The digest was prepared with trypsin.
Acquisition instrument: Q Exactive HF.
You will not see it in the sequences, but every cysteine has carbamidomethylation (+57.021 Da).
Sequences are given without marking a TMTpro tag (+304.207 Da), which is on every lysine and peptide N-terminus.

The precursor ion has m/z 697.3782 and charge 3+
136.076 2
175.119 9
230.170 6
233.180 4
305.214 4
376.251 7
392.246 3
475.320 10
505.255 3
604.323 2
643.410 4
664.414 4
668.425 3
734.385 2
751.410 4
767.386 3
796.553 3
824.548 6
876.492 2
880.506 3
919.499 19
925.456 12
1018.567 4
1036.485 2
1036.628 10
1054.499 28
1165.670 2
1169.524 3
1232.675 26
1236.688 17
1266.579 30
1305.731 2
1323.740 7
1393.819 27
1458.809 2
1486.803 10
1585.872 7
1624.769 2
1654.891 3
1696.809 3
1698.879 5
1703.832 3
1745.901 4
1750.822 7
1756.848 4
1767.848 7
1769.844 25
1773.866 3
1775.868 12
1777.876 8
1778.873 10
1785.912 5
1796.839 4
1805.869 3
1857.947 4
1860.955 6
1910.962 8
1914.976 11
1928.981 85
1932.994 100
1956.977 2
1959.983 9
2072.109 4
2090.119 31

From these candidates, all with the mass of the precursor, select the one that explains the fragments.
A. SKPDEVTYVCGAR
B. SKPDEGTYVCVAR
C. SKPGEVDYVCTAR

SKPDEGTYVCVAR, candidate B.

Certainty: 99%
Fragment matches: imm(Y) (136.076), y1 (175.119), cleaved tag (305.214), b1 (392.246), y4 (505.255), y5 (604.323), y6 (767.386), a2 (796.553), b2 (824.548), y8 (925.456), y9-H2O (1036.485), b4 (1036.628), y9 (1054.499), b5 (1165.670), y10 (1169.524), y11 (1266.579), b7-H2O (1305.731), b7 (1323.740), a8 (1458.809), b8 (1486.803), b9 (1585.872), y12 (1698.879), b10 (1745.901), p (2090.119)